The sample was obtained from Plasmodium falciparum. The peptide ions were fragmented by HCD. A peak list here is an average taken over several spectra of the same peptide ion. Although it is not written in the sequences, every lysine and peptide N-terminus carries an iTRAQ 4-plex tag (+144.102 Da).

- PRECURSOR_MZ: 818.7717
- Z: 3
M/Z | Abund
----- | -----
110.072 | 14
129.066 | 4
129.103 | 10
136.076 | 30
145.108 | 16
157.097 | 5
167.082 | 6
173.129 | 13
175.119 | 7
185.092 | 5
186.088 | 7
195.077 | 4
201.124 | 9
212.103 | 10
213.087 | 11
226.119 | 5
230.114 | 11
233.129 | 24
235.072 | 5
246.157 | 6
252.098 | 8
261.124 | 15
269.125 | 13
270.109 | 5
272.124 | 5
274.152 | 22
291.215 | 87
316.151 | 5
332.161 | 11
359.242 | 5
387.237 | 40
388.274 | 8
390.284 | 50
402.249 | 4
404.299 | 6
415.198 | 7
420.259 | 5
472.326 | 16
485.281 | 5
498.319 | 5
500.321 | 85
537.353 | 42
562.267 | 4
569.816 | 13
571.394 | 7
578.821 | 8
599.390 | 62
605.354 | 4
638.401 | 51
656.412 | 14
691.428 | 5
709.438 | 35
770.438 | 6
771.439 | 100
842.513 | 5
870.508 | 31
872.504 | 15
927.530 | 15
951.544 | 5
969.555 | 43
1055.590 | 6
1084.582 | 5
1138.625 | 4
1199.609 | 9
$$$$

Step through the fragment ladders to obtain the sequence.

Precursor neutral mass is 2453.293 Da (m/z 818.7717, charge state 3+).

y ions read from the C-terminal end; the starting point is water plus a proton (19.018):
y1 291.215: +272.197 = K(+144.10)
y2 390.284: +99.069 = V
y3 537.353: +147.069 = F
y4 638.401: +101.048 = T
y5 709.438: +71.037 = A
y6 872.504: +163.066 = Y
y7 969.555: +97.051 = P
y8 1084.582: +115.027 = D
y9 1199.609: +115.027 = D
Interval from the last y ion to the full peptide (MH+): 1254.69 = unidentified residues

The b ions, taken from the N-terminus, build up from a proton (1.007):
b1 274.152: +273.145 = E with the terminal +144.10
b2 387.237: +113.085 = L/I
b3 500.321: +113.084 = L/I
b4 599.390: +99.069 = V
b5 656.412: +57.022 = G
b6 771.439: +115.027 = D
b7 870.508: +99.069 = V
b8 927.530: +57.022 = G
b9 1055.590: +128.060 = Q

From b 1055.590, y 1199.609 and the neutral mass: 200.11 = a gap that may be L/I + S, or T + V (this step gives no order)

What the steps support is ELLVGDVGQ<gap 200.11>DDPYATFVK; they leave the rest open. Each L may be isoleucine.

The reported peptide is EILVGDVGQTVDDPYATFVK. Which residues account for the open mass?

- TV: calculated 200.116, observed 200.11
Total: 2453.293 Da calculated, 2453.293 Da from the precursor.

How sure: 0.99
Assigned peaks:
291.215,y1
390.284,y2
537.353,y3
638.401,y4
709.438,y5
872.504,y6
969.555,y7
485.281,y7^2+
1084.582,y8
1199.609,y9
274.152,b1
387.237,b2
500.321,b3
599.390,b4
656.412,b5
771.439,b6
870.508,b7
927.530,b8
1055.590,b9
691.428,y5-H2O
951.544,y7-H2O
1138.625,b10-H2O
246.157,a1
359.242,a2
472.326,a3
571.394,a4
842.513,a7
129.103,int(VG-CO)
157.097,int(VG)
173.129,int(TV-CO)
185.092,int(DP-CO)
186.088,int(GQ)
201.124,int(TV)
212.103,int(QT-H2O)
213.087,int(DP)
230.114,int(QT)
233.129,int(PY-CO)
261.124,int(PY)
272.124,int(VGD)
316.151,int(TVD)
332.161,int(PYA)
136.076,imm(Y)
145.108,whole tag